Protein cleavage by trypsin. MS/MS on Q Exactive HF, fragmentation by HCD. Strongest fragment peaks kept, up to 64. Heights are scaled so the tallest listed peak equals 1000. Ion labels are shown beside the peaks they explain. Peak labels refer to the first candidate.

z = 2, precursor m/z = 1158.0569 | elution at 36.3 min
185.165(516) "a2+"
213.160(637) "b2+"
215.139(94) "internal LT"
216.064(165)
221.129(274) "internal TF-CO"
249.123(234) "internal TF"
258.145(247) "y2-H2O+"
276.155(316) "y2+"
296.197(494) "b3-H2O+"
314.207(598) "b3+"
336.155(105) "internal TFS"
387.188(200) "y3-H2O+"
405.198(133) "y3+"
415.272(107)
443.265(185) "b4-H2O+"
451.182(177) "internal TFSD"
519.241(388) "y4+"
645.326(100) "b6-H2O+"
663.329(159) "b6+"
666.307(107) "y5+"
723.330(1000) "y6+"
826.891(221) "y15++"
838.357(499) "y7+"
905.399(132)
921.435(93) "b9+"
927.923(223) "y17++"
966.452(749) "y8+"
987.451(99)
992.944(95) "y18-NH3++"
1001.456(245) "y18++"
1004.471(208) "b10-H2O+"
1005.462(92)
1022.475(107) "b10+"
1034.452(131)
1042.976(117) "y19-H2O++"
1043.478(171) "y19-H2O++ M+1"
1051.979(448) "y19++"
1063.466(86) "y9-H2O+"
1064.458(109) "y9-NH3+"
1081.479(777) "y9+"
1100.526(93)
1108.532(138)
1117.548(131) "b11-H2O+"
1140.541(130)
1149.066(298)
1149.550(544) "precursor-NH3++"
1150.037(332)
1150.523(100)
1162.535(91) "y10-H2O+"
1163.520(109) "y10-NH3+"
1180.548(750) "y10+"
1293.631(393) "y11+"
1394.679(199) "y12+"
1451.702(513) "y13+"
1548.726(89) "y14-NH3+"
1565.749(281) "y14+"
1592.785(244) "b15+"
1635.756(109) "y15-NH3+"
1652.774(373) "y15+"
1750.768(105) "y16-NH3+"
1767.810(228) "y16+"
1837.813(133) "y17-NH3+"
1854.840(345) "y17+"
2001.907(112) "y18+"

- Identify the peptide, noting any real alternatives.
  VLTFSDSNGTIVDKDGFNEEK
Est. probability: 0.99

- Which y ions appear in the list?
  y2, y3, y4, y5, y6, y7, y8, y9, y10, y11, y12, y13, y14, y15, y16, y17, y18 and y19.

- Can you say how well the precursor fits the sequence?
  Error in ppm: +1.2 (calculated m/z 1158.0555).

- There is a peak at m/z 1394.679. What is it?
  m/z 1394.679 is y12+: the last 12 residues (TIVDKDGFNEEK), charge 1+.

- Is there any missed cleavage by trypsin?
  Number missed: 1, directly after K14.